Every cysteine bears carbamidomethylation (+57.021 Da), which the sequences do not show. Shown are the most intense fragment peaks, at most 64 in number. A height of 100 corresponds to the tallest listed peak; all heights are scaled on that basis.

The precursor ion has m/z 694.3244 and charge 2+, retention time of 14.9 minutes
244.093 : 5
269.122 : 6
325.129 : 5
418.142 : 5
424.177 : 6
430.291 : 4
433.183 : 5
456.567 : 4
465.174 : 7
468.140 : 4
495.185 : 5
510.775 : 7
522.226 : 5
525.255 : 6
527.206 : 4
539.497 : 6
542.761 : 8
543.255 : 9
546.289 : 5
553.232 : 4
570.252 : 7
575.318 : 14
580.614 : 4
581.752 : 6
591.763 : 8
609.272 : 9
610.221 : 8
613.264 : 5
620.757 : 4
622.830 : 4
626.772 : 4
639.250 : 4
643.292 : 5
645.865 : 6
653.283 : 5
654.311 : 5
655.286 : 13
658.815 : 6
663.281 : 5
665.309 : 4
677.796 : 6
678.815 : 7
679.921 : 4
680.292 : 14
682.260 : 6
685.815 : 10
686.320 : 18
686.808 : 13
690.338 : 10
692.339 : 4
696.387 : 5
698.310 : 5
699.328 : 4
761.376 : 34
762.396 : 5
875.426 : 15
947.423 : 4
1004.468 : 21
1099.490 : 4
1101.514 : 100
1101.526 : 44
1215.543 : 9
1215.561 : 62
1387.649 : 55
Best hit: ATNPENADEGTIR 99%
Molecular formula: C55H90N18O24; Theoretical neutral mass: 1386.6375 Da; Share of listed intensity explained: 53%; Backbone bonds with an ion: 8 of 12; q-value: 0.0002; Source protein: Nucleoside diphosphate kinase (ndk, B8GW43); Cleavage: one end was not made by the enzyme
Explained peaks: 244.093 is internal EN; 269.122 is b3-H2O; 527.206 is internal PENAD; 575.318 is y5; 609.272 is b6-H2O; 658.815 is y12^2; 680.292 is b7-H2O; 685.815 is parent-NH3^2; 690.338 is y6; 698.310 is b7; 761.376 is y7; 875.426 is y8; 1004.468 is y9; 1101.514 is y10; 1215.561 is y11; 1387.649 is parent

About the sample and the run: The sample comes from Caulobacter vibrioides NA1000. Peptides were produced with trypsin as the protease. Source instrument: timsTOF Pro.